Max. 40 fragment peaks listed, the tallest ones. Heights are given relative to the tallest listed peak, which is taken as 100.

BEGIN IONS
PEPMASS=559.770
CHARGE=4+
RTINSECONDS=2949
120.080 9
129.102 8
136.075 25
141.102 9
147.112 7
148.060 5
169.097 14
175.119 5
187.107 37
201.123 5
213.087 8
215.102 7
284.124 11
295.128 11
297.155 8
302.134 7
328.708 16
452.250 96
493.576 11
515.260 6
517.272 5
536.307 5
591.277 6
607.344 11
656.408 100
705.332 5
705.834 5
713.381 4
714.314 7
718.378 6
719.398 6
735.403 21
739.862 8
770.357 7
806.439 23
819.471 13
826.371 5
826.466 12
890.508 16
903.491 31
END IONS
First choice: ARFEEHPAWGIDLGSEHER - likely
Fragment annotation: 120.080 immonium F | 175.119 y1 | 591.277 b10²⁺ | 705.332 b12²⁺ | 705.834 b12²⁺ iso1 | 714.314 y6 | 770.357 b6

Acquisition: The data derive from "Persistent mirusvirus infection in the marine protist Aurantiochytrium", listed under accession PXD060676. Conditions of this sample: organism: Aurantiochytrium limacinum; strain: ATCC MYA-1381. Enzyme: trypsin. The instrument was Orbitrap Fusion Lumos, and the fragmentation method was HCD.